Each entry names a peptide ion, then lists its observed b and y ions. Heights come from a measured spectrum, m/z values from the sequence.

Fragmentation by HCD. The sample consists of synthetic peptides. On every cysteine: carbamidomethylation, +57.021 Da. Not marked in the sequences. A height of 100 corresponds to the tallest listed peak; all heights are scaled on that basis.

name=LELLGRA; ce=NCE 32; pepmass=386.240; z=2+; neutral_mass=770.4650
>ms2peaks
243.134, 36 b2 / 303.178, 22 y3 / 356.218, 2 b3 / 416.262, 40 y4 / 529.346, 100 y5
658.388, 45 y6

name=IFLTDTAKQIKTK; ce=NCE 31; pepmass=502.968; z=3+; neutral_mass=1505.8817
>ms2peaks
147.113, 9 y1 / 248.160, 12 y2 / 261.160, 23 b2 / 374.244, 1 b3 / 376.255, 4 y3
459.293, 6 y8^2+ / 489.340, 3 y4 / 516.806, 7 y9^2+ / 567.330, 35 y10^2+ / 623.872, 100 y11^2+
697.406, 68 y12^2+ / 745.493, 3 y6 / 816.530, 3 y7 / 917.578, 2 y8 / 1018.557, 2 b9
1032.605, 4 y9 / 1133.652, 5 y10

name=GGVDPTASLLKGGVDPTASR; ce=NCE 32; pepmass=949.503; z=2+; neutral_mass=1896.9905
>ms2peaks
329.146, 7 b4 / 531.289, 100 y5 / 598.283, 8 b7 / 646.315, 6 y6 / 783.412, 5 b17^2+
785.433, 62 y16^2+ / 798.399, 6 b9 / 802.405, 9 y8 / 859.427, 46 y9 / 911.483, 8 b10
920.992, 10 y19^2+ / 987.522, 30 y10 / 1039.578, 15 b11 / 1100.606, 25 y11 / 1213.690, 11 y12
1300.722, 18 y13 / 1367.717, 18 b15 / 1371.759, 5 y14 / 1569.859, 8 y16

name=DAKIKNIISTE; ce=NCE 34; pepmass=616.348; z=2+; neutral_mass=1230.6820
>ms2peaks
148.060, 100 y1 / 187.071, 29 b2 / 249.108, 88 y2 / 315.166, 14 b3 / 335.698, 3 b6^2+
336.140, 18 y3 / 392.240, 13 b7^2+ / 428.250, 35 b4 / 448.782, 3 b8^2+ / 449.224, 4 y4
523.316, 7 y9^2+ / 542.822, 3 b10^2+ / 556.345, 12 b5 / 558.835, 4 y10^2+ / 670.388, 9 b6
676.351, 3 y6 / 783.472, 25 b7 / 804.446, 10 y7 / 896.556, 21 b8 / 917.530, 5 y8
983.588, 8 b9

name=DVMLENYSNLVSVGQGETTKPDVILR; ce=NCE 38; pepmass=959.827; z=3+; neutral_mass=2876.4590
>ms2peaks
175.119, 29 y1 / 215.103, 100 b2 / 288.203, 8 y2 / 346.143, 44 b3 / 401.287, 11 y3
459.227, 7 b4 / 500.355, 67 y4 / 521.816, 2 y9^2+ / 588.270, 3 b5 / 614.848, 1 y11^2+
615.382, 6 y5 / 707.388, 6 y13^2+ / 712.435, 65 y6 / 756.923, 2 y14^2+ / 800.439, 4 y15^2+
840.530, 13 y7 / 849.973, 2 y16^2+ / 865.376, 2 b7 / 941.578, 11 y8 / 1042.625, 17 y9
1171.668, 4 y10 / 1228.690, 19 y11 / 1356.748, 3 y12 / 1413.770, 27 y13 / 1512.838, 6 y14
1599.870, 16 y15 / 1698.938, 5 y16

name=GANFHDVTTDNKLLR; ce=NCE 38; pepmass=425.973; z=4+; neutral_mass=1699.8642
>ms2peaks
129.066, 32 b2 / 175.119, 54 y1 / 243.109, 2 b3 / 265.195, 8 y4^2+ / 288.203, 55 y2
322.216, 21 y5^2+ / 379.730, 4 y6^2+ / 401.287, 100 y3 / 430.253, 11 y7^2+ / 437.905, 6 y11^3+
480.777, 10 y8^2+ / 527.236, 2 b5 / 529.382, 31 y4 / 530.311, 1 y9^2+ / 587.825, 4 y10^2+
642.263, 2 b6 / 643.425, 38 y5 / 656.354, 4 y11^2+ / 758.452, 24 y6 / 859.500, 17 y7
960.547, 17 y8 / 1059.616, 7 y9 / 1174.643, 8 y10

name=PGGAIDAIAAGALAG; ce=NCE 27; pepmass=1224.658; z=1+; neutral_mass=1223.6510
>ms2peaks
283.140, 16 b4 / 396.224, 34 b5 / 511.251, 48 b6 / 530.293, 3 y7 / 582.288, 59 b7
643.377, 5 y8 / 695.372, 100 b8 / 714.414, 4 y9 / 766.409, 83 b9 / 837.446, 68 b10
894.468, 36 b11 / 965.505, 94 b12 / 1078.589, 89 b13 / 1149.626, 64 b14

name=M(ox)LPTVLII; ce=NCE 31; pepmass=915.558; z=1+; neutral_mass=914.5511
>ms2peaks
261.127, 78 b2 / 358.180, 15 b3 / 459.227, 34 b4 / 558.296, 67 b5 / 655.439, 24 y6
671.380, 100 b6 / 784.464, 19 b7

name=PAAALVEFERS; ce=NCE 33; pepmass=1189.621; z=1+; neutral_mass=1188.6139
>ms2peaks
169.097, 11 b2 / 240.134, 52 b3 / 262.151, 45 y2 / 311.171, 92 b4 / 391.194, 9 y3
424.255, 100 b5 / 523.324, 39 b6 / 538.262, 53 y4 / 652.366, 28 b7 / 667.305, 7 y5
766.373, 9 y6 / 799.435, 10 b8 / 879.457, 5 y7 / 928.477, 14 b9 / 950.494, 5 y8
1021.531, 5 y9 / 1084.579, 27 b10